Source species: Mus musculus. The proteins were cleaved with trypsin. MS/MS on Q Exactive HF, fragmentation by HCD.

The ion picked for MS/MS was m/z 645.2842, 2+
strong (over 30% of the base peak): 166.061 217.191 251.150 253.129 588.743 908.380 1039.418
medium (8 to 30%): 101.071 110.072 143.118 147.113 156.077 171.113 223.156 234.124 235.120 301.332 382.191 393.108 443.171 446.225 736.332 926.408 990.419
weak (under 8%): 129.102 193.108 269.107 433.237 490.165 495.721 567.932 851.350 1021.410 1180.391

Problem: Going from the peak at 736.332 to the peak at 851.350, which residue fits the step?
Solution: The residue matching the gap of 115.018 is asparagine (N) with deamidation, residue mass 115.027.

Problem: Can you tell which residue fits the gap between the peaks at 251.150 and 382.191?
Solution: Taking the difference yields 131.041, in agreement with methionine (M), residue mass 131.040.

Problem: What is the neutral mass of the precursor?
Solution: 1288.554 Da, i.e. (m/z − 1.00728) × 2.

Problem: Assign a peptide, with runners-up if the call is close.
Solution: IHMGN[Deamidated]CAENTAK, probability 0.98

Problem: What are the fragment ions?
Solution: 110.072 is imm. H | 129.102 is y1-H2O | 147.113 is y1 | 223.156 is a2 | 251.150 is b2 | 382.191 is b3 | 433.237 is y4 | 588.743 is y11 2+ | 736.332 is y7 | 851.350 is y8 | 908.380 is y9 | 1021.410 is y10-H2O | 1039.418 is y10

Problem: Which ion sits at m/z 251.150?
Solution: m/z: 251.150 | Ion: b2 | Description: the first 2 residues (IH), charge 1+